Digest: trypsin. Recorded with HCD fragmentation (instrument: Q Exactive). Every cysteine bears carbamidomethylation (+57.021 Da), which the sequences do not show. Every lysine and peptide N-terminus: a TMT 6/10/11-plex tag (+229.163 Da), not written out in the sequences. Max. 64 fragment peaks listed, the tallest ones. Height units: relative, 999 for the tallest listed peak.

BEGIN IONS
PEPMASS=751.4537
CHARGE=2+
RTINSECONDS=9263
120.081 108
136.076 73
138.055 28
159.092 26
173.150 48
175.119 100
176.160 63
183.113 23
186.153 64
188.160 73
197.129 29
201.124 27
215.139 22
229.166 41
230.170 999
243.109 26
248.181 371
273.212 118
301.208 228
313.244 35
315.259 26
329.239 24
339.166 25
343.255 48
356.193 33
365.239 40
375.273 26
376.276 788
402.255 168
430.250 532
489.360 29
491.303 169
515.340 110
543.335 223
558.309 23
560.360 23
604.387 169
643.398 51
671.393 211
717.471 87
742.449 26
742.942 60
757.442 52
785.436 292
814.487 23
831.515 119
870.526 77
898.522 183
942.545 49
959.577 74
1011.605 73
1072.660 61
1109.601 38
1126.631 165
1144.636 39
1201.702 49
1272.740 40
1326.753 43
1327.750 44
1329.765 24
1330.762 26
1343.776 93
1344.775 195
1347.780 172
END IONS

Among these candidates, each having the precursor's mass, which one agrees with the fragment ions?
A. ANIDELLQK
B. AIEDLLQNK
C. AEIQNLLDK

C; AEIQNLLDK. The number of matched b and y ions is 4 for A, 6 for B and 16 for C.

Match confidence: 0.99
Peak labels: tag ion at 230.170, int. QN at 243.109, a1+ at 273.212, b1+ at 301.208, int. IQN at 356.193, y1+ at 376.276, a2+ at 402.255, b2+ at 430.250, y2+ at 491.303, a3+ at 515.340, b3+ at 543.335, y3+ at 604.387, a4+ at 643.398, b4+ at 671.393, y4+ at 717.471, p-H2O++ at 742.449, p-NH3++ at 742.942, a5+ at 757.442, b5+ at 785.436, y5-NH3+ at 814.487, y5+ at 831.515, a6+ at 870.526, b6+ at 898.522, y6-NH3+ at 942.545, y6+ at 959.577, b7+ at 1011.605, y7+ at 1072.660, b8-NH3+ at 1109.601, b8+ at 1126.631, y8+ at 1201.702